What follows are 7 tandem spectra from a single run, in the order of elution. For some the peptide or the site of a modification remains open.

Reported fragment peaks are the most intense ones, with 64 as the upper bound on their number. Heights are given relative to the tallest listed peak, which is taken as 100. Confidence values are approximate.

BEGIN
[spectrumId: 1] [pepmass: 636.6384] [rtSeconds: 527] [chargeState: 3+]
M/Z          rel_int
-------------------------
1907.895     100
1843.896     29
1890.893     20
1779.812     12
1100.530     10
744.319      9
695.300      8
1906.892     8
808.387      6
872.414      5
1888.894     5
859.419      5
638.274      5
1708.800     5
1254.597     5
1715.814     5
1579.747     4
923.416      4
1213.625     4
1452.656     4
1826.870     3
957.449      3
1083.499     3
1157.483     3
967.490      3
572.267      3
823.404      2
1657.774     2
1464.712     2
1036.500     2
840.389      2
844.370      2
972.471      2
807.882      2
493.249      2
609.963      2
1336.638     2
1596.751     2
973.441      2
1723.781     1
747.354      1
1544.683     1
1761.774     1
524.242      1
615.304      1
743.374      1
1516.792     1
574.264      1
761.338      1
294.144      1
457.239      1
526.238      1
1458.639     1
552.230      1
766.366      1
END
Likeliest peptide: KGAAEDGDKLDIGNTEM[Oxidation]K
Certainty: firm
Source protein: B-cell receptor-associated protein 31 (Bcap31, Q61335) | Position in protein: 159-176
Peak assignments: 294.144 y2, 457.239 b5, 493.249 b10²⁺, 524.242 y4, 572.267 b6, 615.304 parent-CH4SO³⁺, 638.274 y5, 695.300 y6, 743.374 b15²⁺, 744.319 b8, 807.882 b16²⁺, 808.387 y7, 859.419 y8-CH4SO, 872.414 b9, 923.416 y8, 967.490 b10-H2O, 1036.500 y9, 1083.499 b11-NH3, 1100.530 b11, 1213.625 b12, 1336.638 y12, 1596.751 b16-H2O, 1715.814 y17-CH4SO, 1761.774 b17, 1779.812 y17, 1907.895 parent

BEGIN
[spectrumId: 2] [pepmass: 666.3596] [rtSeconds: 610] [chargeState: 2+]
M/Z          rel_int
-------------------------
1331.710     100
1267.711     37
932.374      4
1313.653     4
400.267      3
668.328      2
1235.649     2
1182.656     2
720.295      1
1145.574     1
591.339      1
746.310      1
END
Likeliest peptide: IRELLQQM[Oxidation]ER
Certainty: tentative
Peak assignments: 1331.710 parent

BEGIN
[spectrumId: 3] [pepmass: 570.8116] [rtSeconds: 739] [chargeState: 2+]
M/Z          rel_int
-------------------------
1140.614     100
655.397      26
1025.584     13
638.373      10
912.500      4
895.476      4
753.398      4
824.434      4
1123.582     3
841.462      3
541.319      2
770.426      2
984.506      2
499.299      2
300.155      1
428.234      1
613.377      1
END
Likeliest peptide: DLAADPLNRR
Certainty: firm
Source protein: Armadillo repeat-containing protein 1 (Armc1, Q9D7A8) | Position in protein: 23-32
Peak assignments: 300.155 b3, 428.234 y3-NH3, 541.319 y4-NH3, 638.373 y5-NH3, 655.397 y5, 753.398 y6-NH3, 770.426 y6, 824.434 y7-NH3, 841.462 y7, 895.476 y8-NH3, 912.500 y8, 1025.584 y9, 1140.614 parent

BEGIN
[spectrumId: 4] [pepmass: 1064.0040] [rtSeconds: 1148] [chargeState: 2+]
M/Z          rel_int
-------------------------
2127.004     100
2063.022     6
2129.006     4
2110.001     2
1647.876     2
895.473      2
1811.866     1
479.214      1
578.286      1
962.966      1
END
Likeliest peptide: SDIYVC[Carbamidomethyl]MISYAHNVAAQGK
Certainty: tentative
Alternative assignments: SDIYVC[Carbamidomethyl]M[Oxidation]ISFAHNVAAQGK - speculative
Peak assignments for the leading candidate: 479.214 b4, 578.286 b5, 895.473 y9, 962.966 y17²⁺, 1811.866 y16, 2127.004 parent

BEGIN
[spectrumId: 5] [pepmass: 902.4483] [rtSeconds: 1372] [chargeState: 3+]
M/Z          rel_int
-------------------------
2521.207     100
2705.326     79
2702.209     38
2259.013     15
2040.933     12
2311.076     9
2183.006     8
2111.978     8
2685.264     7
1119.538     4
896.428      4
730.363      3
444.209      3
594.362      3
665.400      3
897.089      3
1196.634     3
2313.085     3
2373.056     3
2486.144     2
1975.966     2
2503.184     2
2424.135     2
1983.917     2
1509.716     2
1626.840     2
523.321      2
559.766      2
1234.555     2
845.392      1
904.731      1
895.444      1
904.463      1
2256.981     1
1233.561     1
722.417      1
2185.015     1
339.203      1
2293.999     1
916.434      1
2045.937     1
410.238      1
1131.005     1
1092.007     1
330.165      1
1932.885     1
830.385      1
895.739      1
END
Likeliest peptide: ALPLQAAGC[Carbamidomethyl]TGRPLGYYADPSGWGAR
Certainty: good
Source protein: T-box brain protein 1 (Tbr1, Q64336) | Position in protein: 523-548
Peak assignments: 339.203 int. PLQ, 410.238 int. PLQA, 523.321 b5, 594.362 b6, 665.400 b7, 722.417 b8, 730.363 y7, 845.392 y8, 895.444 b17²⁺, 916.434 y9, 1092.007 y21²⁺, 1196.634 b12, 1509.716 y14, 1626.840 b16, 1975.966 b19, 1983.917 y18, 2040.933 y19, 2111.978 y20, 2183.006 y21, 2311.076 y22, 2424.135 y23, 2503.184 y24-H2O, 2521.207 y24, 2705.326 parent

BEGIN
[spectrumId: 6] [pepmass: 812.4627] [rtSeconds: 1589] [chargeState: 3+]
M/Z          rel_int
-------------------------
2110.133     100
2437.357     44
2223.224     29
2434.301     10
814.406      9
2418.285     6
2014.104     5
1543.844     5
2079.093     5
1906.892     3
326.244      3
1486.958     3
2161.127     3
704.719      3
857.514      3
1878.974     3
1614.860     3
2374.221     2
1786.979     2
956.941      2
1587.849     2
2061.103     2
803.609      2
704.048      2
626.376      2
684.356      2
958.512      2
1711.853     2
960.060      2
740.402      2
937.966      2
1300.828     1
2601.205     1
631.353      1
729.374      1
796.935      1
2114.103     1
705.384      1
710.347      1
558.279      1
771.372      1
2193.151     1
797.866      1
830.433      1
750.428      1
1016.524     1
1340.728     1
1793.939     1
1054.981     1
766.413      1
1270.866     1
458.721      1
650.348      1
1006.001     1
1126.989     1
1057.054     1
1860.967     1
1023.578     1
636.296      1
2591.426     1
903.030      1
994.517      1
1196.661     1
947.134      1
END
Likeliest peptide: IVLPPEYPM[Oxidation]KPPSIILLTANGR
Certainty: good
Source protein: Ubiquitin-conjugating enzyme E2 J1 (Ube2j1, Q9JJZ4) | Position in protein: 62-83
Peak assignments: 326.244 b3, 626.376 y12²⁺, 631.353 y6, 704.048 y19³⁺, 857.514 y8, 903.030 b16²⁺, 958.512 y17²⁺, 1786.979 y16, 2110.133 y19, 2223.224 y20

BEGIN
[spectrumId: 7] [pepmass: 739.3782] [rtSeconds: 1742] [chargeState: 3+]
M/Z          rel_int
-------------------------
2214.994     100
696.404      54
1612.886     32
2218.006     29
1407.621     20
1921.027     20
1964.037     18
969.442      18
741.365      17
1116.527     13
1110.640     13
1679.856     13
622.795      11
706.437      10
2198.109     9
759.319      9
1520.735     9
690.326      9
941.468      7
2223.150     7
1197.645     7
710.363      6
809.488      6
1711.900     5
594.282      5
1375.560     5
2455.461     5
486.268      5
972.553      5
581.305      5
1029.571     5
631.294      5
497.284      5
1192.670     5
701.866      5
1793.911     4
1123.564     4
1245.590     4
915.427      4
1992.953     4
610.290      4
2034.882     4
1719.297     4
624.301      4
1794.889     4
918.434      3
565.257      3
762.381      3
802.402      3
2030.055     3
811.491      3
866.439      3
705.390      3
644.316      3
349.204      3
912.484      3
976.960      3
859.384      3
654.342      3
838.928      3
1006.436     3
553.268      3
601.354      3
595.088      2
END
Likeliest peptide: VHM[Oxidation]EVM[Oxidation]PLFAGYLPLPDVR
Certainty: good
Source protein: Trafficking protein particle complex subunit 10 (Trappc10, Q3TLI0) | Position in protein: 1144-1162
Peak assignments: 486.268 y4, 594.282 b10²⁺, 622.795 b11²⁺, 696.404 y6, 759.319 b6, 809.488 y7, 969.442 b8, 972.553 y8, 1029.571 y9, 1116.527 b9, 1123.564 b10-CH4SO, 1520.735 b13

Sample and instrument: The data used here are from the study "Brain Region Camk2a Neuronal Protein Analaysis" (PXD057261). The sample derives from Mus musculus. Experimental condition: extract: BONCAT-labelled protein enrichment (DBCO beads). The peptides result from digestion with trypsin. Which instrument? timsTOF Pro.